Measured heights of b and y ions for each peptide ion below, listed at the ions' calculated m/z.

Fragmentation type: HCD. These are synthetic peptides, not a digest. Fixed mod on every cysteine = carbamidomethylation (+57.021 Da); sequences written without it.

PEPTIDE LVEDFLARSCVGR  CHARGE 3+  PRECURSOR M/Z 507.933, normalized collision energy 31
<peaks>
1) 175.1190	2 y1
2) 213.1598	8 b2
3) 403.2085	3 y7++
4) 459.7505	4 y8++
5) 533.2847	21 y9++
6) 578.2715	1 y5
7) 590.7982	17 y10++
8) 655.3195	100 y11++
9) 704.8537	27 y12++
</peaks>

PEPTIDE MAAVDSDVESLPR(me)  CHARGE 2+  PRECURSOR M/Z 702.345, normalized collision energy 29
<peaks>
1) 189.1346	3 y1
2) 203.0849	44 b2
3) 274.1220	82 b3
4) 286.1874	20 y2
5) 373.1904	9 b4
6) 399.2714	5 y3
7) 486.3035	16 y4
8) 488.2173	7 b5
9) 565.7880	1 y10++
10) 615.3461	28 y5
11) 690.2763	5 b7
12) 714.4145	23 y6
13) 829.4414	19 y7
14) 916.4734	38 y8
15) 1031.5004	100 y9
16) 1130.5688	29 y10
17) 1201.6060	22 y11
18) 1272.6431	4 y12
</peaks>

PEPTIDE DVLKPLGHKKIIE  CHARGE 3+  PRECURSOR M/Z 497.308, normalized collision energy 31
<peaks>
1) 148.0604	100 y1
2) 215.1026	40 b2
3) 261.1445	18 y2
4) 328.1867	7 b3
5) 384.2423	11 y6++
6) 412.7531	9 y7++
7) 494.8005	4 b9++
8) 502.3235	4 y4
9) 517.8215	91 y9++
10) 558.8480	9 b10++
11) 581.8690	47 y10++
12) 615.3901	16 b11++
13) 638.4110	80 y11++
14) 671.9321	31 b12++
15) 824.4988	7 y7
16) 1034.6357	18 y9
</peaks>

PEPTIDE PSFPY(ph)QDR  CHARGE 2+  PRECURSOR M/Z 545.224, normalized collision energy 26
<peaks>
1) 175.1190	9 y1
2) 185.0921	24 b2
3) 332.1605	14 b3
4) 379.6471	22 y5++
5) 418.2045	1 y3
6) 453.1813	41 y6++
7) 496.6973	1 y7++
8) 661.2341	4 y4
9) 758.2869	100 y5
10) 905.3553	28 y6
11) 915.3284	3 b7
12) 992.3873	28 y7
</peaks>

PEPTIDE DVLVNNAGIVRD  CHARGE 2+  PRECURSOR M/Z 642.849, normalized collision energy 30
<peaks>
1) 215.1026	61 b2
2) 290.1459	13 y2
3) 328.1867	61 b3
4) 389.2143	15 y3
5) 427.2551	8 b4
6) 429.7250	2 y8++
7) 479.2592	3 y9++
8) 502.2984	5 y4
9) 535.8013	6 y10++
10) 541.2980	1 b5
11) 559.3198	31 y5
12) 630.3569	19 y6
13) 655.3409	2 b6
14) 726.3781	3 b7
15) 744.3999	22 y7
16) 858.4428	100 y8
17) 957.5112	55 y9
18) 1070.5953	16 y10
</peaks>

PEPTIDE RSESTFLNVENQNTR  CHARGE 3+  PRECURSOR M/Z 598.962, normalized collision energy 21
<peaks>
1) 175.1190	5 y1
2) 259.6377	1 y4++
3) 276.1666	5 y2
4) 316.6592	8 y5++
5) 354.6692	7 b6++
6) 373.1830	2 b3
7) 381.1805	11 y6++
8) 390.2096	14 y3
9) 411.2112	28 b7++
10) 430.7147	16 y7++
11) 460.2150	4 b4
12) 468.2327	38 b8++
13) 487.7361	17 y8++
14) 517.7669	46 b9++
15) 518.2681	39 y4
16) 544.2782	8 y9++
17) 561.2627	17 b5
18) 582.2882	15 b10++
19) 617.8124	2 y10++
20) 632.3110	69 y5
21) 639.3097	2 b11++
22) 703.3389	7 b12++
23) 708.3311	74 b6
24) 761.3536	100 y6
25) 810.8843	2 b14++
26) 821.4152	40 b7
27) 860.4221	23 y7
28) 935.4581	58 b8
29) 974.4650	24 y8
30) 1034.5265	12 b9
31) 1087.5491	2 y9
32) 1163.5691	3 b10
</peaks>

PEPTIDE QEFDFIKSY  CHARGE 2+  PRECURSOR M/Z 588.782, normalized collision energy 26
<peaks>
1) 182.0812	30 y1
2) 258.1085	36 b2
3) 269.1132	68 y2
4) 397.2082	100 y3
5) 405.1768	8 b3
6) 460.2316	22 y7++
7) 498.2453	10 b8++
8) 510.2922	43 y4
9) 520.2038	5 b4
10) 657.3607	48 y5
11) 667.2722	8 b5
12) 772.3876	43 y6
13) 780.3563	11 b6
14) 908.4512	3 b7
15) 919.4560	43 y7
16) 995.4833	2 b8
17) 1048.4985	6 y8
</peaks>

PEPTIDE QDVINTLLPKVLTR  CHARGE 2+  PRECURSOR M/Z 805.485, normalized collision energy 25
<peaks>
1) 175.1190	7 y1
2) 244.0928	23 b2
3) 343.1612	59 b3
4) 389.2507	16 y3
5) 456.2453	20 b4
6) 488.3191	6 y4
7) 577.8664	9 y10++
8) 634.4084	21 y11++
9) 671.3359	14 b6
10) 683.9427	39 y12++
11) 713.4669	100 y6
12) 741.4561	7 y13++
13) 784.4199	23 b7
14) 826.5509	54 y7
15) 897.5040	7 b8
16) 939.6349	30 y8
17) 1040.6826	30 y9
18) 1154.7256	70 y10
19) 1267.8097	29 y11
</peaks>

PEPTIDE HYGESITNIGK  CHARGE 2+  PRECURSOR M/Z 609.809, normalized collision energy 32
<peaks>
1) 147.1128	17 y1
2) 204.1343	65 y2
3) 301.1295	100 b2
4) 317.2183	21 y3
5) 344.1585	2 b6++
6) 358.1510	4 b3
7) 394.6823	5 b7++
8) 431.2613	16 y4
9) 451.7038	1 b8++
10) 487.1936	11 b4
11) 508.2458	1 b9++
12) 532.3090	21 y5
13) 574.2256	14 b5
14) 645.3930	3 y6
15) 687.3097	16 b6
16) 732.4250	10 y7
17) 788.3574	11 b7
18) 861.4677	5 y8
19) 902.4003	37 b8
20) 918.4891	60 y9
21) 1015.4843	11 b9
22) 1072.5059	5 b10
23) 1081.5524	33 y10
</peaks>